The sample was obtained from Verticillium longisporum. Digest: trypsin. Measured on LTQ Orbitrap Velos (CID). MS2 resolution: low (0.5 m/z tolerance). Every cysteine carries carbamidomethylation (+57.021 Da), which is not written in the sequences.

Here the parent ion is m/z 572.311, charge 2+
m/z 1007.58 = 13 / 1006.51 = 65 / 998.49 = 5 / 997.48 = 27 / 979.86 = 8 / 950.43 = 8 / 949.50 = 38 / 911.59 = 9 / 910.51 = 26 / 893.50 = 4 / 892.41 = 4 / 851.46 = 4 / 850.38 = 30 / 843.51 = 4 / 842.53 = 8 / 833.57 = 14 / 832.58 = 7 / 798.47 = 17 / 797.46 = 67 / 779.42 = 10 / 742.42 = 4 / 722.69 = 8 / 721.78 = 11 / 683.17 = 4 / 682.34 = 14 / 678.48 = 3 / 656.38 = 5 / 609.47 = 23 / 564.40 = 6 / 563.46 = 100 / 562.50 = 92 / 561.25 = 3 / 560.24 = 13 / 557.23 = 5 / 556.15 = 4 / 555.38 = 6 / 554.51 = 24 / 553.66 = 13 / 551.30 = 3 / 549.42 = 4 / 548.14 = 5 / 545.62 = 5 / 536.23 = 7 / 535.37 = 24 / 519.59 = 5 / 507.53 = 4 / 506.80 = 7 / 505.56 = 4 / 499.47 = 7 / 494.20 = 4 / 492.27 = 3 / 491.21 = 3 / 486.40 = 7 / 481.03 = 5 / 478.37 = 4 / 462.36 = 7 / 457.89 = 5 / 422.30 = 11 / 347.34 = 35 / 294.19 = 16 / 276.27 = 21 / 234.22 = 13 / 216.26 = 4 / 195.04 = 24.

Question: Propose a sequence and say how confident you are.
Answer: HGVQIFDLSK
Estimated probability: 99%

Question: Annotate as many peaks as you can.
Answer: b2 at 195.04 | y2-H2O at 216.26 | y2 at 234.22 | b3-H2O at 276.27 | b3 at 294.19 | y3 at 347.34 | b4 at 422.30 | y4 at 462.36 | b5 at 535.37 | b5 M+1 at 536.23 | precursor-H2O^2 at 563.46 | y5 at 609.47 | b6 at 682.34 | b6 M+1 at 683.17 | b7-H2O at 779.42 | b7 at 797.46 | b7 M+1 at 798.47 | y7-H2O at 832.58 | y7-NH3 at 833.57 | y7 at 850.38 | y7 M+1 at 851.46 | b8-H2O at 892.41 | b8-NH3 at 893.50 | b8 at 910.51 | b8 M+1 at 911.59 | y8 at 949.50 | y8 M+1 at 950.43 | b9 at 997.48 | b9 M+1 at 998.49 | y9 at 1006.51 | y9 M+1 at 1007.58

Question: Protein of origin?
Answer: Regulatory P domain-containing protein (BN1723_002816, A0A0G4LI31), residues 182 to 191 (other genes whose proteins hold it: 4).